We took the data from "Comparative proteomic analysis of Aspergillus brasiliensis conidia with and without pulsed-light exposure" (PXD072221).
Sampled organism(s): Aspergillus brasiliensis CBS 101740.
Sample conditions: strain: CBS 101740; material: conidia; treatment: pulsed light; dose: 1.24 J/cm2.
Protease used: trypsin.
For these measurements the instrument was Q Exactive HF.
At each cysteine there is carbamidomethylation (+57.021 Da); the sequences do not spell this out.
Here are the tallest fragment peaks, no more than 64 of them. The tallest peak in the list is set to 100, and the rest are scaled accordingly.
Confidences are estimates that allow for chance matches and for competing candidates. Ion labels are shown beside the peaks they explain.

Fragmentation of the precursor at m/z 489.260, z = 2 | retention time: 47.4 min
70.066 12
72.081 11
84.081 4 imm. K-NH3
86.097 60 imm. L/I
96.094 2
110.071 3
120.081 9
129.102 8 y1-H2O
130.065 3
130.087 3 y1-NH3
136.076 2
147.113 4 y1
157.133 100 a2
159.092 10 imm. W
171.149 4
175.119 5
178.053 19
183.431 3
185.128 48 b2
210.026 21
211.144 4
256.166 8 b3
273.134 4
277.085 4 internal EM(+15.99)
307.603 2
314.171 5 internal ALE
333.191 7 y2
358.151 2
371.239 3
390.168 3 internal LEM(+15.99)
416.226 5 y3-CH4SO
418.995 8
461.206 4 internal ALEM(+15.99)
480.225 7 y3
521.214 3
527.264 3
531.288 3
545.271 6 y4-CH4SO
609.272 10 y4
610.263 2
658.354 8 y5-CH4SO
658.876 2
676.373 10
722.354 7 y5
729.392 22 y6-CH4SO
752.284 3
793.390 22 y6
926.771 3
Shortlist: {"ALALEM(+15.99)WK": "high"}
Formula: C45H72N10O12S
Theoretical neutral mass: 976.5052 Da
Cleavages seen: 6 of 7
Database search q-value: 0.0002
Observed mass: 976.505 Da
Residues the ladder does not order: A1-L2